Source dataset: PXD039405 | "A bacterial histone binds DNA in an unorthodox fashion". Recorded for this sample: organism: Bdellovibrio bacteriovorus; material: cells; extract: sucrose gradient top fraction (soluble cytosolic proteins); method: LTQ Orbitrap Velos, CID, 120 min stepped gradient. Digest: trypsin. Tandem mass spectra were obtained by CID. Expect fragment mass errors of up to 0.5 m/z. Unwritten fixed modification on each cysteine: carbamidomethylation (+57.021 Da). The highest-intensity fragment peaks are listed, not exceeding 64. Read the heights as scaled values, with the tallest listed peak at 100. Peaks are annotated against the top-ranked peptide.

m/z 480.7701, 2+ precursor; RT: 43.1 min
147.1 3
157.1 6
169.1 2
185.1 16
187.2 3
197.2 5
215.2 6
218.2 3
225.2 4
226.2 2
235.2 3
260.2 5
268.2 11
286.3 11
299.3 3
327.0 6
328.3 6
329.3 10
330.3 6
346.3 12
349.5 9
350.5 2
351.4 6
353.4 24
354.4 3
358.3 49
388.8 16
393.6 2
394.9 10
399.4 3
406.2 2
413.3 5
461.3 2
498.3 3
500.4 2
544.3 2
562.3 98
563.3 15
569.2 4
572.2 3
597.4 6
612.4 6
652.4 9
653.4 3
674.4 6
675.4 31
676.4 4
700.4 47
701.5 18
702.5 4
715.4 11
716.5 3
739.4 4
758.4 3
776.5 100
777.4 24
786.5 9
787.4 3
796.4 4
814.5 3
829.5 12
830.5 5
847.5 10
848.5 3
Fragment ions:
y1: 147.1
y2: 218.2
y3: 346.3
y4: 461.3
y5: 562.3
y6: 675.4
y7: 776.5
y7++: 388.8
y8: 847.5
b2: 185.1
b3: 286.3
b4: 399.4
b5: 500.4
b8: 814.5
y3-H2O: 328.3
y5-H2O: 544.3
y7-H2O: 758.4
y8-H2O: 829.5
b3-H2O: 268.2
b6-H2O: 597.4
b8-H2O: 796.4
a2: 157.1
a7: 715.4
a8: 786.5
y3-NH3 or y6-H2O++: 329.3
y5 isotope: 563.3
y6 isotope: 676.4
y7 isotope: 777.4
y8 isotope: 848.5
Interpretation: IATITDQAK
Probability correct: 99%
Lower-ranked matches: n/a
Formula: C41H73N11O15
Intensity explained: 61%
Backbone bonds with an ion: 8 of 8
Measured neutral mass: 959.526 Da
Residues whose order the peaks leave open: none